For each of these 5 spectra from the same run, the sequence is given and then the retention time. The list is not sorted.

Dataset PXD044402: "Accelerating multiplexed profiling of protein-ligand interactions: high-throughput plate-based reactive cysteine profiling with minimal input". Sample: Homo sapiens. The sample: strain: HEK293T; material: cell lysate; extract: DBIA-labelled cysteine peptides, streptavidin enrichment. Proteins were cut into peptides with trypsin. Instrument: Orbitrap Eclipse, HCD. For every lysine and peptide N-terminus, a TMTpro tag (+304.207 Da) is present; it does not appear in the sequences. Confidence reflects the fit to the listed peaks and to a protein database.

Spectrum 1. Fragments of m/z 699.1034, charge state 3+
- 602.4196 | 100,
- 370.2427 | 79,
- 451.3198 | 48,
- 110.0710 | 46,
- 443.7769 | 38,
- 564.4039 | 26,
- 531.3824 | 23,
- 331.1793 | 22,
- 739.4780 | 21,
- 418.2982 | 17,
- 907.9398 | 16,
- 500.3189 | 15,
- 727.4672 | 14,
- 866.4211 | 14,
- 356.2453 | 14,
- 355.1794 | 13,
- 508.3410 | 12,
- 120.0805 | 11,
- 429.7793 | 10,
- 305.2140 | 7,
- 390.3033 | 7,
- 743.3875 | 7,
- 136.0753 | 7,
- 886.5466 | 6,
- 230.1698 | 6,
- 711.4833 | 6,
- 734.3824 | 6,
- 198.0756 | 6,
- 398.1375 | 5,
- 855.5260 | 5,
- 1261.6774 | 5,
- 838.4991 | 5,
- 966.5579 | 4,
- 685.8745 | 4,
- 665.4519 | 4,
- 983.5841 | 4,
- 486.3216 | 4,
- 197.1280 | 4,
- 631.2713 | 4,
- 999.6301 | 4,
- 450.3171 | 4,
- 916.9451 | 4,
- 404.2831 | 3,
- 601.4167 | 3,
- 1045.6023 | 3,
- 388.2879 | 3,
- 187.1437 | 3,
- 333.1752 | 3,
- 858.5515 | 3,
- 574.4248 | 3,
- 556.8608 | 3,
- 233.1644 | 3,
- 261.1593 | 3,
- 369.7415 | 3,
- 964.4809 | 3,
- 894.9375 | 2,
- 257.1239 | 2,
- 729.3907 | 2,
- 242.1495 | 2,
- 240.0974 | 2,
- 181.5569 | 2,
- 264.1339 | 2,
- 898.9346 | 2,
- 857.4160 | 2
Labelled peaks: 451.3198 = y_1; 564.4039 = y_2; 727.4672 = y_3; 855.5260 = y_4; 983.5841 = y_5; 418.2982 = b_1; 531.3824 = b_2; 602.4196 = b_3; 739.4780 = b_4; 370.2427 = b_4 2+; 886.5466 = b_5; 443.7769 = b_5 2+; 999.6301 = b_6; 500.3189 = b_6 2+; 556.8608 = b_7 2+; 838.4991 = y_4-NH3; 966.5579 = y_5-NH3; 390.3033 = a_1; 574.4248 = a_3; 711.4833 = a_4; 858.5515 = a_5; 233.1644 = FL-CO internal; 242.1495 = IQ internal; 257.1239 = QQ internal; 261.1593 = FL internal; 110.0710 = Imm-H; 120.0805 = Imm-F; 136.0753 = Imm-Y; 305.2140 = intact tag
Rank 1: IIAHFLIQQYLK (99%)
RT (min): 108.5

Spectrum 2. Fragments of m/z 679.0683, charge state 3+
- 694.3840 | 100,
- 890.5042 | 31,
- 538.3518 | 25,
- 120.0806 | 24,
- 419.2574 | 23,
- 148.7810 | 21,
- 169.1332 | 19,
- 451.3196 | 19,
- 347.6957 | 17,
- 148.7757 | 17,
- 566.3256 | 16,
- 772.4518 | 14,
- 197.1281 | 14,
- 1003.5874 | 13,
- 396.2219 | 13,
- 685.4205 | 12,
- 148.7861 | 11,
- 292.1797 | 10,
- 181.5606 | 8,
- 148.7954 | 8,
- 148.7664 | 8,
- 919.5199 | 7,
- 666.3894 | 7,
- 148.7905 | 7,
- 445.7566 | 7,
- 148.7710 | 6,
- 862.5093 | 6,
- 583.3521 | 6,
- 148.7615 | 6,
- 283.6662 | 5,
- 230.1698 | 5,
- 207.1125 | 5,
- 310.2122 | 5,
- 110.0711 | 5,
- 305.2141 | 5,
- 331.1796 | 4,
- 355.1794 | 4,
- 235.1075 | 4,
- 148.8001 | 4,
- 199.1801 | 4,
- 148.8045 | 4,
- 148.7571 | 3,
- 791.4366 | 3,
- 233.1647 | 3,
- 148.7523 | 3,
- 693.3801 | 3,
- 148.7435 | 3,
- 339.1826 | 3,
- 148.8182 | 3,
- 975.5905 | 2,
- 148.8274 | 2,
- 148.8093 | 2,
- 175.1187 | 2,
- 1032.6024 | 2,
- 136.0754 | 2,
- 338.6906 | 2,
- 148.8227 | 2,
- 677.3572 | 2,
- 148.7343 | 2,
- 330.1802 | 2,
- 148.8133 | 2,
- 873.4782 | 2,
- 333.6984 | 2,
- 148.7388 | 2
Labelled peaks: 451.3196 = y_1; 538.3518 = y_2; 685.4205 = y_3; 772.4518 = y_4; 919.5199 = y_5; 1032.6024 = y_6; 419.2574 = b_1; 566.3256 = b_2; 694.3840 = b_3; 791.4366 = b_4; 890.5042 = b_5; 1003.5874 = b_6; 677.3572 = b_3-NH3; 873.4782 = b_5-NH3; 666.3894 = a_3; 862.5093 = a_5; 975.5905 = a_6; 169.1332 = PV-CO internal; 197.1281 = PV internal; 207.1125 = FS-CO internal; 235.1075 = FS internal; 310.2122 = PVI internal; 120.0806 = Imm-F; 305.2141 = intact tag
Rank 1: NFQPVIIFSFSK (99%)
RT (min): 124.5

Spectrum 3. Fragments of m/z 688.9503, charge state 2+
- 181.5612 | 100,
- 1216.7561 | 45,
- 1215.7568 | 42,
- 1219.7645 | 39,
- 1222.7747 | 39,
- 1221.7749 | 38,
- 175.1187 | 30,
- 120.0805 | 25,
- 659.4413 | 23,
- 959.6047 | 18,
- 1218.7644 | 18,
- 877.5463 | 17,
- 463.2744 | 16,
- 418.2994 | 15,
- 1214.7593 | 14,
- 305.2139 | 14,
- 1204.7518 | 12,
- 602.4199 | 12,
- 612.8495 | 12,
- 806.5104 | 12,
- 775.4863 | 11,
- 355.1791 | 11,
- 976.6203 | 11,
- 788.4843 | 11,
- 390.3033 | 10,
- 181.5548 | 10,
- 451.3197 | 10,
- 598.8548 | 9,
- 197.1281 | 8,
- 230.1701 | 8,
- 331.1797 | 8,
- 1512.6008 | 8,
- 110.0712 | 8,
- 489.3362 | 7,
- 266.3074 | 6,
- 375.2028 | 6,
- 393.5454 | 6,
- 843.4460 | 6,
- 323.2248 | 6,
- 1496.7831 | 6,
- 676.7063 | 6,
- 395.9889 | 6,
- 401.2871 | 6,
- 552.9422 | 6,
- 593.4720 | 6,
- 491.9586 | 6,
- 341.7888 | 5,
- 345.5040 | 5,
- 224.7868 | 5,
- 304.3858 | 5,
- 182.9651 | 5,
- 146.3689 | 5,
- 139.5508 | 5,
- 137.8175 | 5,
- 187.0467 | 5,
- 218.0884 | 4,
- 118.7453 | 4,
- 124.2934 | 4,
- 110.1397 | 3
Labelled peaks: 175.1187 = y_1; 401.2871 = y_3; 775.4863 = y_7; 959.6047 = y_9; 418.2994 = b_1; 489.3362 = b_2; 602.4199 = b_3; 659.4413 = b_4; 806.5104 = b_5; 877.5463 = b_6; 976.6203 = b_7; 390.3033 = a_1; 375.2028 = GFAV internal; 120.0805 = Imm-F; 305.2139 = intact tag
Rank 1: LAIGFAVLLR (99%)
RT (min): 128.8

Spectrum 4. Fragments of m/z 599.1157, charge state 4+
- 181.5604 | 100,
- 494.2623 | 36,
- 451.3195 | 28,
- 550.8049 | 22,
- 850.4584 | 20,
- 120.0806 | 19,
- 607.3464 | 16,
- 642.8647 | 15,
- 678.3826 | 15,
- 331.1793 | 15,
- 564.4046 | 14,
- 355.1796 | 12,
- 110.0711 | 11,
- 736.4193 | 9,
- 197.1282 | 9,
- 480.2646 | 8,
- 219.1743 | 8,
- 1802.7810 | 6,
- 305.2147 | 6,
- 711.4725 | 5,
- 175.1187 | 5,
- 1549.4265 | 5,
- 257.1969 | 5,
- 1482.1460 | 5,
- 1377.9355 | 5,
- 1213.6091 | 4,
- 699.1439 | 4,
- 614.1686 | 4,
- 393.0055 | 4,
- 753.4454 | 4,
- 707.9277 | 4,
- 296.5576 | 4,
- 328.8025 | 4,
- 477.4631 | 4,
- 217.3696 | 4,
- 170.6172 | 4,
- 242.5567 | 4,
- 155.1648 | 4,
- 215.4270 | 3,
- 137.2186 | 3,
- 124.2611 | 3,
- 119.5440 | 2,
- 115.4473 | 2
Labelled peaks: 451.3195 = y_1; 564.4046 = y_2; 711.4725 = y_3; 736.4193 = b_5; 850.4584 = b_6; 494.2623 = b_7 2+; 550.8049 = b_8 2+; 607.3464 = b_9 2+; 642.8647 = b_10 2+; 678.3826 = b_11 2+; 110.0711 = Imm-H; 120.0806 = Imm-F; 305.2147 = intact tag
Rank 1: SSSGLNHILAALTIFLK (99%)
RT (min): 177.3

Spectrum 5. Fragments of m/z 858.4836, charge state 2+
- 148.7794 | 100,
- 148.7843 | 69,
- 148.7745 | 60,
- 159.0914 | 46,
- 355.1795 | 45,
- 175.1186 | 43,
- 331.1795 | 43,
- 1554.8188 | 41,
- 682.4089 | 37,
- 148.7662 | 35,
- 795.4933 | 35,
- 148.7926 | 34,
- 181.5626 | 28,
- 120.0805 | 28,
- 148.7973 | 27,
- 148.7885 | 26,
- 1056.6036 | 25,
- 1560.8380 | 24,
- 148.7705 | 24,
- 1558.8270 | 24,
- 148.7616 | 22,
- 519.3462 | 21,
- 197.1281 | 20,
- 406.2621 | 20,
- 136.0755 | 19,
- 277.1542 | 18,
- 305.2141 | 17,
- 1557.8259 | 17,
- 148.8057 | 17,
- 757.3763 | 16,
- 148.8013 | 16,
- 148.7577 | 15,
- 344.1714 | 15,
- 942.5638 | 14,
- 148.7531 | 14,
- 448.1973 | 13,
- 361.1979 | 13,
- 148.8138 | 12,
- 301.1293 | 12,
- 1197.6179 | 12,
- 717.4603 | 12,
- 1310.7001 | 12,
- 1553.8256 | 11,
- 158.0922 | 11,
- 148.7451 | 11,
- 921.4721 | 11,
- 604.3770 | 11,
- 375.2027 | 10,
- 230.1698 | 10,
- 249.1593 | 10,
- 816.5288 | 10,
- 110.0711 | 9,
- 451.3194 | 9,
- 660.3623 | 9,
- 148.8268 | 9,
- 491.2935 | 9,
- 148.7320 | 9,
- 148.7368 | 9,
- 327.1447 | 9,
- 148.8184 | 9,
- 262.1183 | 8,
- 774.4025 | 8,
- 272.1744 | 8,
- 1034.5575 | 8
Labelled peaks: 175.1186 = y_1; 361.1979 = y_2; 660.3623 = y_4; 774.4025 = y_5; 921.4721 = y_6; 1034.5575 = y_7; 1197.6179 = y_8; 1310.7001 = y_9; 406.2621 = b_1; 519.3462 = b_2; 682.4089 = b_3; 795.4933 = b_4; 942.5638 = b_5; 1056.6036 = b_6; 158.0922 = y_1-NH3; 344.1714 = y_2-NH3; 757.3763 = y_5-NH3; 375.2027 = LFN internal; 448.1973 = FNW internal; 120.0805 = Imm-F; 136.0755 = Imm-Y; 159.0914 = Imm-W; 305.2141 = intact tag
Rank 1: TLYLFNWIWR (99%)
RT (min): 155.2